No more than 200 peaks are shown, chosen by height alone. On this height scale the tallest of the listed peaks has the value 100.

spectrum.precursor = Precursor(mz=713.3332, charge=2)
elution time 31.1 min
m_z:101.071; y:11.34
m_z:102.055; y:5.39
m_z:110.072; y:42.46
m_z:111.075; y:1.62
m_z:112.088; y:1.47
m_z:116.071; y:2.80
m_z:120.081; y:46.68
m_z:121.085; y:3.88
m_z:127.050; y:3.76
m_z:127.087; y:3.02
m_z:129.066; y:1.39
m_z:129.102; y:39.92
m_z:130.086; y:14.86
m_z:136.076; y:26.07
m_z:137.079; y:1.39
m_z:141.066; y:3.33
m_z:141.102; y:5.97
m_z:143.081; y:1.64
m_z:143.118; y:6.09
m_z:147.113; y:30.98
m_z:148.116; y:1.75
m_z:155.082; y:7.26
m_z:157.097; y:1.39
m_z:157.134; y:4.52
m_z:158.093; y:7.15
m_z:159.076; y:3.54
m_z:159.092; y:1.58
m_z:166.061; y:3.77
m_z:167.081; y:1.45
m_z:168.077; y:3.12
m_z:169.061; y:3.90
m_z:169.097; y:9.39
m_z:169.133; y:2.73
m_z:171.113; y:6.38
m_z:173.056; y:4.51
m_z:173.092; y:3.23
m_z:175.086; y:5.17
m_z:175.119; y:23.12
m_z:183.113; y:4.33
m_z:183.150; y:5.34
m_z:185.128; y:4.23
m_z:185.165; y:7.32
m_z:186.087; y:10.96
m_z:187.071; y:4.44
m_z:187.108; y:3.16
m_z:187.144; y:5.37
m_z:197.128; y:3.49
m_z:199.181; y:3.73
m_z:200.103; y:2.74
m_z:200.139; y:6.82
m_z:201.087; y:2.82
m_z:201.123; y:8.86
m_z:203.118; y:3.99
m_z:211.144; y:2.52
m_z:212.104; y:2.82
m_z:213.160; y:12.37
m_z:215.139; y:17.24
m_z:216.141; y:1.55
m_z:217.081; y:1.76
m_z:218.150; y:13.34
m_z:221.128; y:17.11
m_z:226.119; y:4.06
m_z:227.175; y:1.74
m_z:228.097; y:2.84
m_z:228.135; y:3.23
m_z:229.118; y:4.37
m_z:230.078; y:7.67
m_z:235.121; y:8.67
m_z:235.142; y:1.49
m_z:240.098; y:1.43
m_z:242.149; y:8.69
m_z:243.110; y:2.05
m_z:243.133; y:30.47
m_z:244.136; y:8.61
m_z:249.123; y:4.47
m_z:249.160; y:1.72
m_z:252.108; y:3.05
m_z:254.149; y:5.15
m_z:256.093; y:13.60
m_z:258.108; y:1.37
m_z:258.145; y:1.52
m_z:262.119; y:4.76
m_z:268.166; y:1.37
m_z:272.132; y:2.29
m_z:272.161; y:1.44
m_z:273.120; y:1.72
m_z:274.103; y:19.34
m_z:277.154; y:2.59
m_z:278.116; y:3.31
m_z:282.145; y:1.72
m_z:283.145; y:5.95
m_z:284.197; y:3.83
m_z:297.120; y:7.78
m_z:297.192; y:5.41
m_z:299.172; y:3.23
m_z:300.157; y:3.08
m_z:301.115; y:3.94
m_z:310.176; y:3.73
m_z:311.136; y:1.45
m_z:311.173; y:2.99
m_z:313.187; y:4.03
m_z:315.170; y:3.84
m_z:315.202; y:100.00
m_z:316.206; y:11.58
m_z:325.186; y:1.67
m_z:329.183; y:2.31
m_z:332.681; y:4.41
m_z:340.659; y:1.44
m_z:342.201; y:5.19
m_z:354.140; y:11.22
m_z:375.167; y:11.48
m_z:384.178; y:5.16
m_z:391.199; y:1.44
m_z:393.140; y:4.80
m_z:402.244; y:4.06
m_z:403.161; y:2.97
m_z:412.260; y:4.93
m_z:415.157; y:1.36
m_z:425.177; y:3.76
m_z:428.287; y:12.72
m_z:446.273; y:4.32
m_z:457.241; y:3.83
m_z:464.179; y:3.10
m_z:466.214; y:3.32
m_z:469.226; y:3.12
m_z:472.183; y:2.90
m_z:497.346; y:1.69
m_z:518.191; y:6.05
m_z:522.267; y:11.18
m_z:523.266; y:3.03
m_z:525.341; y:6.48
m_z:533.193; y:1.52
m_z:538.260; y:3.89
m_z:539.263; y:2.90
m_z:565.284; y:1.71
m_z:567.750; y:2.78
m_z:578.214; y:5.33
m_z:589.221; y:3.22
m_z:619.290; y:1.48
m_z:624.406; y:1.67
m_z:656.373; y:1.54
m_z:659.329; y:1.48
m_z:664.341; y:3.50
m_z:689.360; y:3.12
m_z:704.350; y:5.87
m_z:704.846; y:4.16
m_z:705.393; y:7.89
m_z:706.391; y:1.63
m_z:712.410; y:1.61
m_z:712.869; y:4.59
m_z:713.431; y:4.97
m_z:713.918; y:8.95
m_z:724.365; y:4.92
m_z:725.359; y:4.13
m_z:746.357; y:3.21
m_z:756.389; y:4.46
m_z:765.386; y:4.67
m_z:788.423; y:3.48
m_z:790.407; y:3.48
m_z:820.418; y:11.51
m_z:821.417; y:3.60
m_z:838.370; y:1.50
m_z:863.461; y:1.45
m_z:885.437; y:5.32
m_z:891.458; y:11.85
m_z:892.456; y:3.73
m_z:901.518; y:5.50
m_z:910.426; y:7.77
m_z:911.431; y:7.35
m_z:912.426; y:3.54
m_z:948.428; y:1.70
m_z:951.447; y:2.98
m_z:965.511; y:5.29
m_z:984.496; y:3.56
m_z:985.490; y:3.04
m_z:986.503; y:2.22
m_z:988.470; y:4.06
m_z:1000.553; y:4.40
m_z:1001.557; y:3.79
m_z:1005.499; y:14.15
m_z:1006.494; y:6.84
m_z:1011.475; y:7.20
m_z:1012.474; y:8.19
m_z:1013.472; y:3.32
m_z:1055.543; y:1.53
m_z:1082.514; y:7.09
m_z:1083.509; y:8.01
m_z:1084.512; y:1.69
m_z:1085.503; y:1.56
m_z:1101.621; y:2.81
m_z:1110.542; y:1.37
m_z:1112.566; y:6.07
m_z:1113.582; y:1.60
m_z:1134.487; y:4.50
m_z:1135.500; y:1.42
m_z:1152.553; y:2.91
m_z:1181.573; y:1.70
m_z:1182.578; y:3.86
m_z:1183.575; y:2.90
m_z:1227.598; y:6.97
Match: GDTFNADNYLPAK [0.99]
Mods: none | Mass error: -3.8 ppm | Matched intensity: 37% | Residues the ladder does not order: G1-D2, N8-Y9
Matched peaks: 120.081 = imm. F, 121.085 = imm. F M+1, 129.102 = y1-H2O, 130.086 = y1-NH3, 136.076 = imm. Y, 137.079 = imm. Y M+1, 147.113 = y1, 148.116 = y1 M+1, 173.056 = b2, 200.139 = y2-H2O, 201.123 = y2-NH3, 218.150 = y2, 256.093 = b3-H2O, 274.103 = b3, 297.192 = y3-H2O, 301.115 = int(NAD), 315.202 = y3, 316.206 = y3 M+1, 391.199 = int(NYL), 393.140 = int(DNY), 403.161 = b4-H2O, 415.157 = int(NADN), 428.287 = y4, 464.179 = int(ADNY), 518.191 = b5-NH3, 589.221 = b6-NH3, 705.393 = y6, 706.391 = y6 M+1, 820.418 = y7, 821.417 = y7 M+1, 891.458 = y8, 892.456 = y8 M+1, 988.470 = y9-NH3, 1005.499 = y9, 1006.494 = y9 M+1
Further peaks fit a co-eluting peptide: LEVATGESVTFDR [z=2] - 175.119 = y1, 243.133 = b2, 342.201 = b3, 538.260 = y4, 724.365 = y6, 910.426 = y8, 1011.475 = y9, 1082.514 = y10, 1181.573 = y11

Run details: enzyme=trypsin. Acquired on Q Exactive.